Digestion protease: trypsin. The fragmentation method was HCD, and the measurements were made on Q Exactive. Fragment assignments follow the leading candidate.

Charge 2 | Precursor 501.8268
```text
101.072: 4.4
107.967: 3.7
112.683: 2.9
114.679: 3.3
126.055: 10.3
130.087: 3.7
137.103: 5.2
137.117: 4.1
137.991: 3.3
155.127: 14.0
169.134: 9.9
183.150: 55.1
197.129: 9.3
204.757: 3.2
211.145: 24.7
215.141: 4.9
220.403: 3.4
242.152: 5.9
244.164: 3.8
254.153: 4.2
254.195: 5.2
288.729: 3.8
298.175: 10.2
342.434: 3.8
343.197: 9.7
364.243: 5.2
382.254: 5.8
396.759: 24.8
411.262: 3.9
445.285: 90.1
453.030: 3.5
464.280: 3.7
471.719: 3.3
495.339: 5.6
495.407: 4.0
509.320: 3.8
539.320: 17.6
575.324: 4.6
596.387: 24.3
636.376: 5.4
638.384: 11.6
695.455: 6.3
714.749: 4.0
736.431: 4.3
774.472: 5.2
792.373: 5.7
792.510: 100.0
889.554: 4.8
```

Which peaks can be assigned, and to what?
155.13 y1 +K[Label:13C(6)15N(2)], 254.20 y2 +V, 382.25 y3 +Q, 495.34 y4 +L, 596.39 y5 +T, 695.46 y6 +V, 792.51 y7 +P, 396.76 y7 2+, 889.55 y8 +P, 445.29 y8 2+, 211.15 b2 +LP, 137.12 y1-H2O, 364.24 y3-H2O, 183.15 a2, 169.13 internal PV-CO, 197.13 internal PV, 215.14 internal TL, 242.15 internal LQ, 298.18 internal PVT, 343.20 internal TLQ, 411.26 internal PVTL, 539.32 internal PVTLQ, 636.38 internal PPVTLQ, 638.38 internal PVTLQV, 101.07 imm Q

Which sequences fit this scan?
1. LPPVTLQVK[Label:13C(6)15N(2)]: 99%

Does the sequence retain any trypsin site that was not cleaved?
No, none.